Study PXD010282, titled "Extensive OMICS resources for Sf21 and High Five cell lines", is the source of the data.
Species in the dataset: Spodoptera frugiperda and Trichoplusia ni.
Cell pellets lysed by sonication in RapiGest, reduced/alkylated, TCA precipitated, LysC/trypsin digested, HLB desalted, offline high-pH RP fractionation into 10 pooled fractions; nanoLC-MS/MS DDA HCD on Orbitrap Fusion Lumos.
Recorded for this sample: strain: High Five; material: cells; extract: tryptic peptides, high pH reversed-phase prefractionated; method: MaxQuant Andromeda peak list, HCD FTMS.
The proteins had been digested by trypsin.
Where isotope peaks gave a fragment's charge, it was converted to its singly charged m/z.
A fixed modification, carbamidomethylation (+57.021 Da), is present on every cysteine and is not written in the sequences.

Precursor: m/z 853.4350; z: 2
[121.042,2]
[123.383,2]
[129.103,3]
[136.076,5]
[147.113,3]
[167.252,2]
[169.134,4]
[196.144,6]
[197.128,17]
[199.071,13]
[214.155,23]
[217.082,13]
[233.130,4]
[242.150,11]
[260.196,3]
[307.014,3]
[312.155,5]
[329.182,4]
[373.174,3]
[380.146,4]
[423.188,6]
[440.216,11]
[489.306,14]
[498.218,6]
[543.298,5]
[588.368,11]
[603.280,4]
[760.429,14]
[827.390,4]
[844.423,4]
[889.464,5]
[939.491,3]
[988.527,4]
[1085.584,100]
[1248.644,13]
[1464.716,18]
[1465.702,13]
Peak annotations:
y1: 147.113
y2: 260.196
y4: 489.306
y5: 588.368
y7: 760.429
y8: 889.464
y9: 988.527
y10: 1085.584
y10^2: 543.298
y11: 1248.644
y13: 1464.716
b2: 242.150
b3: 329.182
y1-H2O: 129.103
b3-NH3: 312.155
b4-H2O: 440.216
b5-H2O: 603.280
a2: 214.155
prec-H2O^2: 844.423
internal PV-CO: 169.134
internal PV: 197.128
internal SE-H2O: 199.071
internal SE: 217.082
internal GDVT: 373.174
internal SEY: 380.146
internal PVEGD: 498.218
immonium Y: 136.076
Call: QLSEYPVEGDVTQIK
Chance of being right: 0.99
Elemental formula: C75H120N18O27; Mass error: -0.9 ppm; Intensity explained: 87%; Backbone bonds with an ion: 11 of 14; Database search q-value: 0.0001; Protein match: Nucleoporin Nup43 (LOC113496447, A0A7E5VT44); Position in protein: 61-75; Precursor neutral mass: 1704.855 Da; Stretches of unproven order: Q1-L2, G9-D10, T12-Q13